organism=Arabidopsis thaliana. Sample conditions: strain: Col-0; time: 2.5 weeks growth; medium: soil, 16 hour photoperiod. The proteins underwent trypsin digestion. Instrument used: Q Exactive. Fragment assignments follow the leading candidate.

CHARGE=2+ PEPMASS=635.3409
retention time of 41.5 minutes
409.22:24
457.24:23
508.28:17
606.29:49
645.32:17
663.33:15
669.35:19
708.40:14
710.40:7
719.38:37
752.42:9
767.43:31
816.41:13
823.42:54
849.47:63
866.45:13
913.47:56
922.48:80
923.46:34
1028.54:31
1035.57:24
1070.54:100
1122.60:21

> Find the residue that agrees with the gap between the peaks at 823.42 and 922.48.
Subtraction gives 99.06, which matches the residue mass of valine (V) (99.07).

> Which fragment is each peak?
508.28 is y4 | 708.40 is y6 +TV | 823.42 is y7 +D | 922.48 is y8 +V | 1035.57 is y9 +L | 1122.60 is y10 +S | 663.33 is b6 | 645.32 is b6-H2O

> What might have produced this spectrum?
FSLVDTVVFDK
Assignment confidence: confident
Alternative assignments: none in contention
Probably co-isolated: TVFGFLGEC(cam)LK, 2+, precursor 635.83. Ions: 606.29 is y5 | 719.38 is y6 | 866.45 is y7 | 923.46 is y8 | 1070.54 is y9